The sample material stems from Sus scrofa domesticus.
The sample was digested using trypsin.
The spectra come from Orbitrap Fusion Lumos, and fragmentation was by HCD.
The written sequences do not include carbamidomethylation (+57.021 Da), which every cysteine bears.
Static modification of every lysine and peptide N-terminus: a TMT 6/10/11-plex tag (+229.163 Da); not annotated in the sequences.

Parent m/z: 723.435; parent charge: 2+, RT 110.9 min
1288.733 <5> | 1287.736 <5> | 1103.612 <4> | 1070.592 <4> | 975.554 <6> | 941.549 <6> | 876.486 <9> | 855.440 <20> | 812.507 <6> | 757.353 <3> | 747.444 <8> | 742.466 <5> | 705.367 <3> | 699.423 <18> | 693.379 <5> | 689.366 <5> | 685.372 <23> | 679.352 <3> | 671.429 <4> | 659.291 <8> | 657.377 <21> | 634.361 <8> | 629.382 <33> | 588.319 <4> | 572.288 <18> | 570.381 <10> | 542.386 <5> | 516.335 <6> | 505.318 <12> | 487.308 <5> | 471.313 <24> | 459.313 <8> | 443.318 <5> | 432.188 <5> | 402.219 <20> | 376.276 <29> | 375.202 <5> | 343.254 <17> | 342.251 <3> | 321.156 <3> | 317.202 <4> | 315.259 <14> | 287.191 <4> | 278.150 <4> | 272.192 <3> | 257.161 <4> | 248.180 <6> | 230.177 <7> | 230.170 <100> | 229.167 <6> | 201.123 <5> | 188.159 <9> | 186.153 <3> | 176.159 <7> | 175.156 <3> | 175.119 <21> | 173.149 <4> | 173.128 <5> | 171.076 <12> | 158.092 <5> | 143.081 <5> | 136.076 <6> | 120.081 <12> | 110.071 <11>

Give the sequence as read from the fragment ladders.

Since the precursor at m/z 723.435 has charge 2+, its neutral mass is 1444.855 Da.

From the C-terminus, the y series, with water plus one proton (19.018) as its origin:
y1 376.276: +357.258 = K(+229.16)
y2 505.318: +129.042 = E
y3 634.361: +129.043 = E
y4 747.444: +113.083 = L/I
y5 876.486: +129.042 = E
y6 975.554: +99.068 = V
y7 1103.612: +128.058 = Q
Last y ion to whole peptide (MH+): 342.25 = L/I with the terminal +229.16

b ions: N-terminus first, starting mass one proton (1.007):
b1 343.254: +342.247 = L/I with the terminal +229.16
b2 471.313: +128.059 = Q
b3 570.381: +99.068 = V
b4 699.423: +129.042 = E
b5 812.507: +113.084 = L/I
b6 941.549: +129.042 = E
b7 1070.592: +129.043 = E
The gap from the last b ion to the whole peptide (MH+, less water) is 357.26, which corresponds to K(+229.16)

Match: LQVELEEK, calculated mass 1444.854 Da. The masses do not tell L from I, so that choice is not read from the ladders.

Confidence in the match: 99%
Annotation: 230.170: cleaved tag; 315.259: a1; 343.254: b1; 376.276: y1; 443.318: a2; 471.313: b2; 487.308: y2-H2O; 505.318: y2; 542.386: a3; 570.381: b3; 634.361: y3; 671.429: a4; 699.423: b4; 747.444: y4; 812.507: b5; 876.486: y5; 941.549: b6; 975.554: y6; 1070.592: b7; 1103.612: y7